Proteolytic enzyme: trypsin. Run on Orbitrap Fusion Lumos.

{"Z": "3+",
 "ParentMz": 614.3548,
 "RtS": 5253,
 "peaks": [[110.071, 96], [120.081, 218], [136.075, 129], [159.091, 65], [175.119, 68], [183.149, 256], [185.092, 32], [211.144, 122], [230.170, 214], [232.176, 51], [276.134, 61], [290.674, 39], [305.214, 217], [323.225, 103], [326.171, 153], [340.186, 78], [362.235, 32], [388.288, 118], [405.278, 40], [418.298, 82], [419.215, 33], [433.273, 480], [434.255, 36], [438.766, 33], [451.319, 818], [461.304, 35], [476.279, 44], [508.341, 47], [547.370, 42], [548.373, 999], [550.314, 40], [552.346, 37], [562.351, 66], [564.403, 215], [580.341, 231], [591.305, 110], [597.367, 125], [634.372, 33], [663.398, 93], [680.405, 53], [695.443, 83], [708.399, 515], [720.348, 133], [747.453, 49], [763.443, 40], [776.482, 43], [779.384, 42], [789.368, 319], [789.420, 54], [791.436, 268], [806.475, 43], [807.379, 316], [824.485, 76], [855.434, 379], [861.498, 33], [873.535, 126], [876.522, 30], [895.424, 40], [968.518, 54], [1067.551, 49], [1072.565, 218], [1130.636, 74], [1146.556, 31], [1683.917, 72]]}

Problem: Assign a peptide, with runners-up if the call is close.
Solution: {"(+304.21)-QFQM(+15.99)IPLDPK(+304.21)": "secure, 99%"}

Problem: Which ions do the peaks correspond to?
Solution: 120.081 = imm. F, 183.149 = int(IP-CO), 211.144 = int(IP), 276.134 = int(FQ), 305.214 = cleaved tag, 326.171 = int(PLD), 405.278 = a1, 433.273 = b1, 451.319 = y1, 548.373 = y2, 552.346 = a2, 580.341 = b2, 663.398 = y3, 680.405 = a3, 708.399 = b3, 776.482 = y4, 791.436 = b4-CH4SO, 855.434 = b4, 873.535 = y5, 968.518 = b5
Likely also present: (+304.21)-GNDESPIEMIK(+304.21) (3+, m/z 614.34): 476.279 = b2, 564.403 = y2, 591.305 = b3, 695.443 = y3, 720.348 = b4, 807.379 = b5, 824.485 = y4, 1146.556 = b8